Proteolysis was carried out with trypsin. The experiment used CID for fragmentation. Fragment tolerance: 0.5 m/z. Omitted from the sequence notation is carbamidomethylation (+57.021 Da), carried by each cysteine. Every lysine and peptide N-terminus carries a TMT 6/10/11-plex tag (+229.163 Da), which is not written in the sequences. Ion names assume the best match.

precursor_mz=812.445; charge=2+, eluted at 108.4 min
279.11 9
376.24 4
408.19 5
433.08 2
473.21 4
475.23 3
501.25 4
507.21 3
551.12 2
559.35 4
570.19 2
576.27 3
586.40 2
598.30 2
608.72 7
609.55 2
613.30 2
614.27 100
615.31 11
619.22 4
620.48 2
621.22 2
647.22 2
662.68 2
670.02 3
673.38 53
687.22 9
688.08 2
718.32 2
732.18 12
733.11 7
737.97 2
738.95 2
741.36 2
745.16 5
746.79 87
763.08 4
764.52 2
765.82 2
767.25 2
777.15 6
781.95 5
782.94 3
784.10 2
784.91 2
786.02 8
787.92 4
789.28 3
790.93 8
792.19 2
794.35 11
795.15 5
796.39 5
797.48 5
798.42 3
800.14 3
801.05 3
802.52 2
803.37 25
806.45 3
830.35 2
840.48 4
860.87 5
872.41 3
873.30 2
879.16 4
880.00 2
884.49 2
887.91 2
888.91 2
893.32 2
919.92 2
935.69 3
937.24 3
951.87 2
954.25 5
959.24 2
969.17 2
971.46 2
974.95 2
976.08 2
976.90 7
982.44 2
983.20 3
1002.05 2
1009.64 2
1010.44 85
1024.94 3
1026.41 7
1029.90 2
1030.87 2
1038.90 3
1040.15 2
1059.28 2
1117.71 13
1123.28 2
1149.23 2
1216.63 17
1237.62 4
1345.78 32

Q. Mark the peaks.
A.
y2 279.11
y3 408.19
y4 507.21
y8 1010.44
b3 501.25
b4 614.27
b6 840.48
b8 1117.71
b9 1216.63
b10 1345.78
a3 473.21
a4 586.40
parent-H2O²⁺ 803.37
b4+i 615.31

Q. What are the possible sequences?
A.
1) TGLIPENYVEFL (confident, 99%)

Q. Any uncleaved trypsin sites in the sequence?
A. The peptide contains none.

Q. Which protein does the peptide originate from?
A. Rho GTPase-activating protein 26 (Arhgap26, Q6ZQ82), residues 803 to 814.